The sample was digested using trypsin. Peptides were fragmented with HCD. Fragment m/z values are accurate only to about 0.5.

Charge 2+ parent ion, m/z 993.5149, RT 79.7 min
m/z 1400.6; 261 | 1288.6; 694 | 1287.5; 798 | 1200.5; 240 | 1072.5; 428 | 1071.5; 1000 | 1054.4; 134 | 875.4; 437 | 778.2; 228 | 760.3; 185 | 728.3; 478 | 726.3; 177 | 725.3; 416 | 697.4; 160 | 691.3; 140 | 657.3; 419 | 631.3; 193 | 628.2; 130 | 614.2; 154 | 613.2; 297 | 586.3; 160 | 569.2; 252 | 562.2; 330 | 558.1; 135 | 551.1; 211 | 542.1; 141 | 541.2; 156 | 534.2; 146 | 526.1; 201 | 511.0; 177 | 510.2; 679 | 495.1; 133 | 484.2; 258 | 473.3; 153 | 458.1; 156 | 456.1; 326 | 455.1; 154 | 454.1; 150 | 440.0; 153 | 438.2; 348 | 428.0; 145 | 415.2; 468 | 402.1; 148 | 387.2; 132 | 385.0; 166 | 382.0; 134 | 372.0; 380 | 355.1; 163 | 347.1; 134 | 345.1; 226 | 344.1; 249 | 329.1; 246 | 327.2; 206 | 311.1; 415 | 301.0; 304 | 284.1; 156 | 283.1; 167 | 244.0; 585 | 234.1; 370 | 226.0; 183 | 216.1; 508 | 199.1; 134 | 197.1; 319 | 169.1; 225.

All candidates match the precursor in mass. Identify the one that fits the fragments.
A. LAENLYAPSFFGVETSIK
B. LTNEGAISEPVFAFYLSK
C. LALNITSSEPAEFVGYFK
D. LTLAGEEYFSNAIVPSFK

B: LTNEGAISEPVFAFYLSK. Number of matched b and y ions: 4 for A, 13 for B, 2 for C and 2 for D.

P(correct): 99%
Annotation: {"234.1": "y2", "347.1": "y3", "510.2": "y4", "657.3": "y5", "728.3": "y6", "875.4": "y7", "1071.5": "y9", "1200.5": "y10", "1287.5": "y11", "1400.6": "y12", "329.1": "b3", "458.1": "b4", "586.3": "b6", "216.1": "y2-H2O", "197.1": "b2-H2O", "311.1": "b3-H2O", "569.2": "b6-NH3", "301.0": "a3", "511.0": "y4+i", "1072.5": "y9+i", "1288.6": "y11+i"}